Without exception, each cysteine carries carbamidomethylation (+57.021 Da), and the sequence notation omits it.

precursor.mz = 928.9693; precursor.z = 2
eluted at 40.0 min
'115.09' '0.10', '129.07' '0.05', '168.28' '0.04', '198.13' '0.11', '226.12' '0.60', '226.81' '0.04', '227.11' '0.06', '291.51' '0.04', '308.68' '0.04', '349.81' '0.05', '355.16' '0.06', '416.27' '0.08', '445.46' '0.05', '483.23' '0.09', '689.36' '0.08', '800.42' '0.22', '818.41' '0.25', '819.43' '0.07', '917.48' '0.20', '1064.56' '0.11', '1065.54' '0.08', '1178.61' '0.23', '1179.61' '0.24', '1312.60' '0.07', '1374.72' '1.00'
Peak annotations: 416.27 y3 +QIR, 689.36 y6 +ASD, 818.41 y7 +E, 917.48 y8 +V, 1064.56 y9 +F, 1178.61 y10 +N, 1374.72 y12 +PV, 800.42 y14^2+ +PQ, 129.07 b2 +GA, 355.16 b4 +EP, 483.23 b5 +Q, 198.13 internal PQ-28, 226.12 internal PQ, 227.11 internal EP, 1179.61 y10 13C
Proposed sequence: GAEPQPVNFVEASDQIR (very high)
Modified residues: none
Theoretical neutral mass: 1855.9064 Da
Precursor error: +9.5 ppm
Species: Homo sapiens

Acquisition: Sample: Homo sapiens. Fragmentation by HCD.